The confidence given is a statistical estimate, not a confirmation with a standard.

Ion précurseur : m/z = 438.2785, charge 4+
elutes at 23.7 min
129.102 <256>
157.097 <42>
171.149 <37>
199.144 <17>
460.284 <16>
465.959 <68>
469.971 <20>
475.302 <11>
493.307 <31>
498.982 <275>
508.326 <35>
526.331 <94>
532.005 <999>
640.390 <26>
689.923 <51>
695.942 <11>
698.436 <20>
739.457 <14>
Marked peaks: y(12) 2+ 698.436 | y(12) 3+ 465.959 | y(13) 3+ +V 498.982 | y(14) 3+ +V 532.005 | b(2) +GV 157.097 | y(12)-NH3 2+ 689.923 | y(13)-NH3 2+ 739.457 | a(2) 129.102 | internal-VV-CO 171.149 | internal-VV 199.144
Peptide candidates:
1. GVVVVIKRRSGQRKPA 0.90
Chemical formula: C76H140N28O19
Theoretical neutral mass: 1749.0850 Da
Mass error: -0.0 ppm
Explained intensity: 88%
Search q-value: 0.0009
Taxon: Homo sapiens
Order taken from the database: G1-V2, V5-A16

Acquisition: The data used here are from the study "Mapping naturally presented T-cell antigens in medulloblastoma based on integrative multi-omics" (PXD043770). Material from Homo sapiens was analysed. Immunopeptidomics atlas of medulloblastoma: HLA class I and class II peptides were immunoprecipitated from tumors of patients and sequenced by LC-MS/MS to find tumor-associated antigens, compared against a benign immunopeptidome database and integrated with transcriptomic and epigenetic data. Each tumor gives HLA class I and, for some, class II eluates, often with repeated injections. Conditions of this sample: material: brain tumor tissue; clinical group: medulloblastoma; extract: HLA class II immunoprecipitation (Tü39 and L243). These peptides were analyzed without prior protease digestion. Instrument: Orbitrap Fusion Lumos, HCD.